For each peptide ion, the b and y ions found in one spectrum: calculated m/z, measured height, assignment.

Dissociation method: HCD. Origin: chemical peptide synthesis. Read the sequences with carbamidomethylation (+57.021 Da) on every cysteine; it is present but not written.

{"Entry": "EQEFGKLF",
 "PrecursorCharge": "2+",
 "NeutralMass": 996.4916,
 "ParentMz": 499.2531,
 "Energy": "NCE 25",
 "peaks": [[832.420, 19.0, "b7"], [740.398, 49.0, "y6"], [719.336, 8.0, "b6"], [611.355, 43.0, "y5"], [464.287, 71.0, "y4"], [416.714, 5.0, "b7++"], [407.265, 9.0, "y3"], [279.170, 22.0, "y2"], [258.108, 19.0, "b2"], [166.086, 100.0, "y1"]]}

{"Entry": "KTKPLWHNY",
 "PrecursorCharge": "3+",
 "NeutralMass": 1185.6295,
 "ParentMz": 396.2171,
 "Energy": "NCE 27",
 "peaks": [[829.399, 100.0, "y6"], [754.461, 5.5, "b6"], [732.346, 12.7, "y5"], [619.262, 50.9, "y4"], [568.382, 3.6, "b5"], [529.775, 43.7, "y8++"], [503.285, 36.4, "b8++"], [479.251, 14.6, "y7++"], [446.264, 65.5, "b7++"], [433.183, 43.7, "y3"], [415.203, 38.2, "y6++"], [358.245, 12.7, "b3"], [296.124, 36.4, "y2"], [284.694, 3.6, "b5++"], [230.150, 74.6, "b2"], [217.095, 1.8, "y3++"], [182.081, 81.8, "y1"]]}

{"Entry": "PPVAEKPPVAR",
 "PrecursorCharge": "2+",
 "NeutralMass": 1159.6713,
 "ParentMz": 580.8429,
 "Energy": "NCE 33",
 "peaks": [[1063.626, 24.0, "y10"], [986.567, 3.0, "b10"], [966.573, 22.0, "y9"], [867.505, 42.0, "y8"], [796.468, 19.0, "y7"], [667.425, 23.0, "y6"], [622.356, 21.0, "b6"], [539.330, 75.0, "y5"], [532.317, 100.0, "y10++"], [494.261, 11.0, "b5"], [493.787, 1.0, "b10++"], [483.790, 12.0, "y9++"], [442.277, 4.0, "y4"], [434.256, 15.0, "y8++"], [365.218, 14.0, "b4"], [334.216, 1.0, "y6++"], [294.181, 15.0, "b3"], [246.156, 2.0, "y2"], [195.113, 9.0, "b2"], [175.119, 13.0, "y1"]]}

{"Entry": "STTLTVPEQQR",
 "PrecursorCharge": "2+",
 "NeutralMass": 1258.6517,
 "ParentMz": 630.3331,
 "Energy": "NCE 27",
 "peaks": [[1071.579, 3.0, "y9"], [970.532, 6.0, "y8"], [857.448, 31.0, "y7"], [756.400, 20.0, "y6"], [657.331, 100.0, "y5"], [603.335, 2.0, "b6"], [560.279, 1.0, "y4"], [504.266, 4.0, "b5"], [431.236, 2.0, "y3"], [403.219, 3.0, "b4"], [329.169, 2.0, "y5++"], [290.135, 6.0, "b3"], [189.087, 3.0, "b2"], [175.119, 1.0, "y1"]]}

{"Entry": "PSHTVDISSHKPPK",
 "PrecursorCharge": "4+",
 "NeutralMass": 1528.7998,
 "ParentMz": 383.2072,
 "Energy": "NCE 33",
 "peaks": [[780.436, 11.0, "y7"], [693.404, 5.0, "y6"], [637.294, 15.0, "b6"], [606.372, 3.0, "y5"], [604.835, 2.0, "y11++"], [554.311, 4.0, "y10++"], [504.777, 8.0, "y9++"], [469.313, 11.0, "y4"], [447.264, 5.0, "y8++"], [423.199, 18.0, "b4"], [390.722, 14.0, "y7++"], [347.206, 4.0, "y6++"], [341.218, 100.0, "y3"], [322.151, 17.0, "b3"], [319.151, 17.0, "b6++"], [303.690, 7.0, "y5++"], [261.637, 1.0, "b5++"], [244.166, 51.0, "y2"], [212.103, 9.0, "b4++"], [185.092, 2.0, "b2"], [171.113, 3.0, "y3++"], [161.579, 9.0, "b3++"], [147.113, 18.0, "y1"]]}

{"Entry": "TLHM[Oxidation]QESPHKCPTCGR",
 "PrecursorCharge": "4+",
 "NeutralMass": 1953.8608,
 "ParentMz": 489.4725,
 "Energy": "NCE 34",
 "peaks": [[878.397, 48.0, "y7"], [802.342, 15.0, "y13++"], [756.334, 13.0, "b6"], [750.302, 76.0, "y6"], [728.825, 10.0, "y12++"], [664.795, 13.0, "y11++"], [627.292, 14.0, "b5"], [600.274, 17.0, "y10++"], [590.271, 100.0, "y5"], [580.917, 59.0, "y14+++"], [575.250, 15.0, "b14+++"], [556.758, 62.0, "y9++"], [539.243, 11.0, "b9++"], [508.232, 73.0, "y8++"], [499.233, 12.0, "b4"], [493.219, 22.0, "y4"], [439.702, 26.0, "y7++"], [400.518, 12.0, "y10+++"], [392.171, 75.0, "y3"], [378.671, 9.0, "b6++"], [375.655, 12.0, "y6++"], [371.508, 40.0, "y9+++"], [352.198, 31.0, "b3"], [339.157, 10.0, "y8+++"], [295.639, 23.0, "y5++"], [232.140, 20.0, "y2"], [215.139, 14.0, "b2"], [175.119, 11.0, "y1"]]}

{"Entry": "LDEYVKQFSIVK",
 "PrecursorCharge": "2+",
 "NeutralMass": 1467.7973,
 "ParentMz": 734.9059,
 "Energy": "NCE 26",
 "peaks": [[1322.699, 9.1, "b11"], [1223.631, 18.2, "b10"], [1111.651, 18.2, "y9"], [1110.547, 9.1, "b9"], [948.588, 27.3, "y8"], [849.519, 63.6, "y7"], [721.424, 36.4, "y6"], [678.364, 45.5, "y11++"], [620.850, 100.0, "y10++"], [620.293, 18.2, "b5"], [593.366, 18.2, "y5"], [556.329, 18.2, "y9++"], [521.224, 27.3, "b4"], [446.297, 9.1, "y4"], [358.161, 36.4, "b3"], [246.181, 36.4, "y2"], [229.118, 27.3, "b2"], [147.113, 36.4, "y1"]]}

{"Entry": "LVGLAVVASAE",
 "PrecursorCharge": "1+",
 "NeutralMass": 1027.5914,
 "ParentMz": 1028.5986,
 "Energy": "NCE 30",
 "peaks": [[810.508, 5.1, "b9"], [723.476, 7.1, "b8"], [652.439, 18.4, "b7"], [553.371, 100.0, "b6"], [476.235, 7.1, "y5"], [454.302, 87.7, "b5"], [383.265, 29.6, "b4"], [377.167, 6.1, "y4"], [306.130, 6.1, "y3"], [270.181, 41.8, "b3"], [219.098, 5.1, "y2"], [213.160, 9.2, "b2"], [148.060, 5.1, "y1"]]}